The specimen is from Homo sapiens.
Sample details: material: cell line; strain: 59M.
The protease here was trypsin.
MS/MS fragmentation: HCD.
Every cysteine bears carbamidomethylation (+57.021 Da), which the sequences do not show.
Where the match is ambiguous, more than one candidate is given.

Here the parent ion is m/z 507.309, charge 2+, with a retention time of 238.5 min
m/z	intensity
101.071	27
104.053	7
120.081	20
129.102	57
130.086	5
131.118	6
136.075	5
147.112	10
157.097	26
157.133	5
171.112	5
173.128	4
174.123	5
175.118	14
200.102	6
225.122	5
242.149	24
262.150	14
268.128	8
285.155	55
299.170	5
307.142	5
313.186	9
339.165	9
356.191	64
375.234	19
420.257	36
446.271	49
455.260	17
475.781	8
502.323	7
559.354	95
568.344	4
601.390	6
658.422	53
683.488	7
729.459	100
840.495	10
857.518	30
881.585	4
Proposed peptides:
1) (carb)-IQAVLALSR (0.99)
Chemical formula: C44H80N14O13
Calculated mass: 1012.6029 Da
Protein's organism: Homo sapiens
Fragment ions: [(175.118, "y1"), (262.150, "y2"), (375.234, "y3"), (446.271, "y4"), (559.354, "y5"), (658.422, "y6"), (729.459, "y7"), (857.518, "y8"), (157.097, "b1"), (285.155, "b2"), (356.191, "b3"), (455.260, "b4"), (568.344, "b5"), (840.495, "y8-NH3"), (420.257, "y8-H2O^2"), (268.128, "b2-NH3"), (339.165, "b3-NH3"), (129.102, "a1"), (171.112, "AV internal"), (200.102, "QA internal"), (299.170, "QAV internal"), (101.071, "imm(Q)")]